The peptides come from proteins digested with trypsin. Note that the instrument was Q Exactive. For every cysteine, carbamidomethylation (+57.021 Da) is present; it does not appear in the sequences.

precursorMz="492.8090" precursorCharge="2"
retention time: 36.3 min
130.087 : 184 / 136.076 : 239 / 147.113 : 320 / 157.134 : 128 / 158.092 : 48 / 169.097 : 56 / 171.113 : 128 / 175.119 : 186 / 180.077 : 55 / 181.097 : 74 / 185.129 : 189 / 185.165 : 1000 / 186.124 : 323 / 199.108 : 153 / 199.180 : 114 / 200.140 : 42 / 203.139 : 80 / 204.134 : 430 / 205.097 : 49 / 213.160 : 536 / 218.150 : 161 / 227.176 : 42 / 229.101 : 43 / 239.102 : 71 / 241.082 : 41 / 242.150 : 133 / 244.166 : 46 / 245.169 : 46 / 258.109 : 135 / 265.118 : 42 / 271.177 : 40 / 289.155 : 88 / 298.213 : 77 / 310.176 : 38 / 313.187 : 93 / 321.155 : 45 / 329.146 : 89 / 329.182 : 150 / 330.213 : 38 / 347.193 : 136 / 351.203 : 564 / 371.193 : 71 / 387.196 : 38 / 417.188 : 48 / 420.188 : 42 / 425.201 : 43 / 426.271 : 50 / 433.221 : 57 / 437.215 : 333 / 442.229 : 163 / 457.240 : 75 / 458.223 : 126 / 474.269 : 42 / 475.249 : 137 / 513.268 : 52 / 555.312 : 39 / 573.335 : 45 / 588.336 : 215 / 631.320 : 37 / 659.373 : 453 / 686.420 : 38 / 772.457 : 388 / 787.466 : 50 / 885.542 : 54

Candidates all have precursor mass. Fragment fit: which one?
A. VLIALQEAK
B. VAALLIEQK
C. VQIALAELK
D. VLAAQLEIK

Which one? A, VLIALQEAK.

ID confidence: 0.99
Annotated peaks:
- a_2, 185.165
- b_2, 213.160
- y_6, 659.373
- y_7, 772.457
- y_1, 147.113
- y_5, 588.336
- int(IA), 185.129
- y_1-NH3, 130.087
- int(ALQE), 442.229
- y_2, 218.150
- y_3-H2O, 329.182
- y_4, 475.249
- y_3, 347.193
- int(QE), 258.109
- int(LQ), 242.150
- int(IA-CO), 157.134
- y_4-NH3, 458.223
- int(LI-CO), 199.180
- int(ALQ), 313.187
- int(QEA), 329.146
- int(LIA), 298.213
- y_4-H2O, 457.240
- int(LQE), 371.193
- y_8, 885.542
- int(IALQ), 426.271
- y_2-H2O, 200.140
- int(LI), 227.176